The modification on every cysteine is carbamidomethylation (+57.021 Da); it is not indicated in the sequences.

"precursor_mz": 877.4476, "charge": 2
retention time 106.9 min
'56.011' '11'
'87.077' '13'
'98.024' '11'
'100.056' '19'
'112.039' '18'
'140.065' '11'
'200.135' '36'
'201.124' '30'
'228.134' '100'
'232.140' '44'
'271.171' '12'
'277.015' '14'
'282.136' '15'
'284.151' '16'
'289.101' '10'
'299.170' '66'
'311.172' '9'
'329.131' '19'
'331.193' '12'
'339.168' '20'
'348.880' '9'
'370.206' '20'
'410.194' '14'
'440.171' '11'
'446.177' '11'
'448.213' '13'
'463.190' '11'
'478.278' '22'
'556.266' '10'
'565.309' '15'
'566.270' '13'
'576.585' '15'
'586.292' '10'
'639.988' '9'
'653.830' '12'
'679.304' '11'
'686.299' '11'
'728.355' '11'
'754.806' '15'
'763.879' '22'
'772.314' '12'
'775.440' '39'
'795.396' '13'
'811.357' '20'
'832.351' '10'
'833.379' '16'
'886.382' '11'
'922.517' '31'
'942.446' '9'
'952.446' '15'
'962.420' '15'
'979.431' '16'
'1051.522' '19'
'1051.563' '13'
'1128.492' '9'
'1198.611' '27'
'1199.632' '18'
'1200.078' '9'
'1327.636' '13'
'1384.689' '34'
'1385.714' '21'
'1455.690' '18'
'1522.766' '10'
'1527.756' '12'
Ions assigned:
* 201.124 = int. LS
* 228.134 = b2
* 232.140 = y2
* 299.170 = b3
* 370.206 = b4
* 478.278 = y4
* 556.266 = b6
* 565.309 = y5
* 728.355 = y13 2+
* 763.879 = y14 2+
* 775.440 = y7
* 922.517 = y8
* 962.420 = b9-NH3
* 1051.563 = y9
* 1198.611 = y10
* 1384.689 = y12
* 1522.766 = b14
Sequences that fit:
* NLAAGEFEFPLSFVGR (secure, 99%)
PTMs: none
Elemental formula: C82H120N20O23
Precursor mass error: -1.6 ppm
Share of listed intensity explained: 44%
Bonds covered: 10 of 15
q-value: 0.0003
Protein match: A24 family peptidase (pppA, I3R8U1)
Precursor neutral mass: 1752.881 Da
Order taken from the database: N1-L2, G5-E6, P10-L11, F13-V14, G15-R16

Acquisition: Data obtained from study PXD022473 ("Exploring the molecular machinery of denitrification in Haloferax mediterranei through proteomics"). The material is from Haloferax mediterranei ATCC 33500. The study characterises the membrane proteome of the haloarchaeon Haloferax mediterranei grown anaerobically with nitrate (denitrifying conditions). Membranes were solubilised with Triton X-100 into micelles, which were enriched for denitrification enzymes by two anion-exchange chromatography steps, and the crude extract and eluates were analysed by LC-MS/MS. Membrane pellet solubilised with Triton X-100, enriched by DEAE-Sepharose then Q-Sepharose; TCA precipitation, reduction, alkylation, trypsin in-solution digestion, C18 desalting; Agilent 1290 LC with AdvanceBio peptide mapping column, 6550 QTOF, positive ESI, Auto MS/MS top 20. Protease: trypsin. Peptide fragmentation: CID.